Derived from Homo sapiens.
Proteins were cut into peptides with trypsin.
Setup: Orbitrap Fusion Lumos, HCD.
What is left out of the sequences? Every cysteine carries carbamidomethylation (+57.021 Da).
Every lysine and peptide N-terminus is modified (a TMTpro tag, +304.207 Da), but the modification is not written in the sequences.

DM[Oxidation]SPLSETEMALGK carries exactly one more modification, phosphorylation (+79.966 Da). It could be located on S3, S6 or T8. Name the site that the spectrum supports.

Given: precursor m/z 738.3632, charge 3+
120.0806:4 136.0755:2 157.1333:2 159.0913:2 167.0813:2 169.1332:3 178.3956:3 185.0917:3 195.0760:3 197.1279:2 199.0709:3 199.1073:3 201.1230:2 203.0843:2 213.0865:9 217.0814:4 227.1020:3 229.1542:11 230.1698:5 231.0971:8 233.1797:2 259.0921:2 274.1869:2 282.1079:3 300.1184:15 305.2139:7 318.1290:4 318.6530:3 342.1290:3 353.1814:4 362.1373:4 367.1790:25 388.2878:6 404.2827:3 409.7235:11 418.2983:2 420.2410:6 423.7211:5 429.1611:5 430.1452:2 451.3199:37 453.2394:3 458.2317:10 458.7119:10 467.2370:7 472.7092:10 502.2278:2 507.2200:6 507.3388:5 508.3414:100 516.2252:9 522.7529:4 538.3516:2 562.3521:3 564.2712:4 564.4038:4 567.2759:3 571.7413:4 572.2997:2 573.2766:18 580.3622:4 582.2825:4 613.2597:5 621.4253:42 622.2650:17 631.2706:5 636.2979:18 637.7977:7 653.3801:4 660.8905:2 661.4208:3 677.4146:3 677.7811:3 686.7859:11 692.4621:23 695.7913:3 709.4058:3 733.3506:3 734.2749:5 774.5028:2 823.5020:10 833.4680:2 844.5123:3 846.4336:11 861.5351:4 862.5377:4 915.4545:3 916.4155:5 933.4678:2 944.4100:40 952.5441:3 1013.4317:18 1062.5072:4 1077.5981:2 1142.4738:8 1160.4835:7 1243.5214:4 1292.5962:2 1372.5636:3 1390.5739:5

The ions b3+ at 734.2749 and b5+ at 944.4100 fit S3 and not S6. Judged by b3+ at 734.2749, b5+ at 944.4100 and b7+ at 1160.4835, the fit is to S3 and not to T8. Modified at S3: DM[Oxidation]S[Phospho]PLSETEMALGK.

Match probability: 0.99
Fragment matches:
* 451.3199 = y1+ +K
* 508.3414 = y2+ +G
* 621.4253 = y3+ +L
* 692.4621 = y4+ +A
* 823.5020 = y5+ +M
* 952.5441 = y6+ +E
* 420.2410 = b1+ +D
* 567.2759 = b2+ +M[Oxidation]
* 734.2749 = b3+ +S[Phospho]
* 944.4100 = b5+ +PL
* 1160.4835 = b7+ +SE
* 1390.5739 = b9+ +TE
* 636.2979 = b3-H3PO4+
* 733.3506 = b4-H3PO4+
* 846.4336 = b5-H3PO4+
* 933.4678 = b6-H3PO4+
* 1013.4317 = b6-H2O+
* 1062.5072 = b7-H3PO4+
* 1142.4738 = b7-H2O+
* 1243.5214 = b8-H2O+
* 1292.5962 = b9-H3PO4+
* 1372.5636 = b9-H2O+
* 916.4155 = a5+
* 199.0709 = internal SE-H2O
* 201.1230 = internal LS
* 203.0843 = internal MA
* 213.0865 = internal ET-H2O
* 217.0814 = internal SE
* 231.0971 = internal ET
* 300.1184 = internal SET-H2O
* 318.1290 = internal SET
* 362.1373 = internal TEM
* 305.2139 = whole tag